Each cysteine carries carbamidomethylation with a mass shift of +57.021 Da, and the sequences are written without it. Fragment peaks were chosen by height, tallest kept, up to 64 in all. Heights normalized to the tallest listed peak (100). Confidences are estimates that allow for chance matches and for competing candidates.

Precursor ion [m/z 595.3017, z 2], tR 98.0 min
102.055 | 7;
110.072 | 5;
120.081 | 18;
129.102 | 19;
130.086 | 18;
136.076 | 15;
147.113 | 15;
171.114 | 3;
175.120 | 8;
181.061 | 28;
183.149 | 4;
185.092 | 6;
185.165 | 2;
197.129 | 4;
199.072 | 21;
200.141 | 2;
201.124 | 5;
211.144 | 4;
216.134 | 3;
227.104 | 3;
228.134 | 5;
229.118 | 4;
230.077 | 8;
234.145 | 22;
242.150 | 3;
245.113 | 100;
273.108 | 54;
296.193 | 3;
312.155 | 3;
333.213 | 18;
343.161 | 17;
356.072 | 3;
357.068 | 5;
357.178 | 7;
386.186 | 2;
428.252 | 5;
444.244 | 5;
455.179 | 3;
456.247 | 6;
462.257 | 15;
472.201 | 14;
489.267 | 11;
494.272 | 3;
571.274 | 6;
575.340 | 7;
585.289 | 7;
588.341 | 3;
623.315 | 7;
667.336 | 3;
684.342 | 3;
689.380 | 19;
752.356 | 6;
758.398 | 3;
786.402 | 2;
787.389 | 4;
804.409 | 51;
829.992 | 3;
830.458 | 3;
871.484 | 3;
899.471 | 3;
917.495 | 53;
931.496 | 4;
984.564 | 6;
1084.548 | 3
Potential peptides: not identified
Precursor neutral mass: 1188.589 Da

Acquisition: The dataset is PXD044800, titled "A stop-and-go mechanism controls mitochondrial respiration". Derived from Saccharomyces cerevisiae. Sample conditions: material: mitochondria. The protein sample was treated with trypsin for digestion. Which instrument? Orbitrap Exploris 480.